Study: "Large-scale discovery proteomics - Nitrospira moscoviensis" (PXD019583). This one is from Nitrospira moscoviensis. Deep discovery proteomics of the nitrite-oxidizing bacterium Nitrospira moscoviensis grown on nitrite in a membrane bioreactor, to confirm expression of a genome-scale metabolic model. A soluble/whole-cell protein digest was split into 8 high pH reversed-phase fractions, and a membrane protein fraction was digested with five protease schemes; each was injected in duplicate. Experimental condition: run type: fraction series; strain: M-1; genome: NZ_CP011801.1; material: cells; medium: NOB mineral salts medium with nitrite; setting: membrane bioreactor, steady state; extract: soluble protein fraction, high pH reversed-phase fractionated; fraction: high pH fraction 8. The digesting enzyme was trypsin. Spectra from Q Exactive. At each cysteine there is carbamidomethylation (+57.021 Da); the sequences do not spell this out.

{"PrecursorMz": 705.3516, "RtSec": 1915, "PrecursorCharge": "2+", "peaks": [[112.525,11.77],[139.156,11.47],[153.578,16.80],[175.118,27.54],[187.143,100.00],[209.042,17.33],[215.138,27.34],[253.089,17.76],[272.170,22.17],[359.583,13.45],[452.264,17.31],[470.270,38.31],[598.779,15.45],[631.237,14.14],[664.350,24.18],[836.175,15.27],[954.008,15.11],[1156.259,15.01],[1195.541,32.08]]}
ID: TLSSDLEGHPTPR
Conf.: strong, 90%
Next best: nothing close
Modifications: none | Elemental formula: C59H96N18O22 | Matched intensity: 57% | Cleavages seen: 5 of 12 | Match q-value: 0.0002 | Stretches of unproven order: T1-L2, S3-E7, G8-H9, P10-T11
Interpreted peaks:
- y1, 175.118
- a2, 187.143
- b2, 215.138
- y2, 272.170
- y4-H2O, 452.264
- y4, 470.270
- y6, 664.350